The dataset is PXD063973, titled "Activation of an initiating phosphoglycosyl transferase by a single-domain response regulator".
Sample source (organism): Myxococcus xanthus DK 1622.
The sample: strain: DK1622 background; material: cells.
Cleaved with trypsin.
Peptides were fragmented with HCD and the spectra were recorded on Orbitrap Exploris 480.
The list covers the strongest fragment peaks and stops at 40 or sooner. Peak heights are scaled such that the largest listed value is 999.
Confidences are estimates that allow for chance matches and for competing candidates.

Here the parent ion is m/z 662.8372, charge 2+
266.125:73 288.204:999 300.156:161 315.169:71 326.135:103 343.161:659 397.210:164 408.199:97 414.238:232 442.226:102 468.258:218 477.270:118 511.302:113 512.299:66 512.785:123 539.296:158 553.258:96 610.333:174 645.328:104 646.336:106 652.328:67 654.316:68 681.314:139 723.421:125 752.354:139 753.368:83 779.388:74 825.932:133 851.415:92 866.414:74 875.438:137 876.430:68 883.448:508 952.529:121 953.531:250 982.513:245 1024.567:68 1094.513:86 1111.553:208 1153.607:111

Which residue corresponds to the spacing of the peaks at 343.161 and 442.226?
The separation is 99.065, consistent with valine (V) at residue mass 99.068.

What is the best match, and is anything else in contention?
VNEVC[+57.0215]LAAHQAL (very high)

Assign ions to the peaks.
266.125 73 HQ internal
288.204 999 n/a
300.156 161 n/a
315.169 71 a3+
326.135 103 b3-NH3+
343.161 659 b3+
397.210 164 n/a
408.199 97 AAHQ internal
414.238 232 a4+
442.226 102 b4+
468.258 218 y4+
477.270 118 n/a
511.302 113 n/a
512.299 66 n/a
512.785 123 n/a
539.296 158 y5+
553.258 96 b10-NH3++
610.333 174 y6+
645.328 104 n/a
646.336 106 n/a
652.328 67 n/a
654.316 68 n/a
681.314 139 n/a
723.421 125 y7+
752.354 139 n/a
753.368 83 n/a
779.388 74 n/a
825.932 133 n/a
851.415 92 n/a
866.414 74 y8-NH3+
875.438 137 n/a
876.430 68 n/a
883.448 508 y8+
952.529 121 n/a
953.531 250 n/a
982.513 245 y9+
1024.567 68 n/a
1094.513 86 n/a
1111.553 208 y10+
1153.607 111 n/a

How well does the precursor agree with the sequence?
The error is -0.5 ppm relative to the theoretical m/z of 662.8375.

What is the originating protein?
D-alanine--D-alanine ligase (ddl, Q1D0T3), residues 246 to 257.

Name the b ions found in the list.
b3 and b4.

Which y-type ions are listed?
y4, y5, y6, y7, y8, y9 and y10.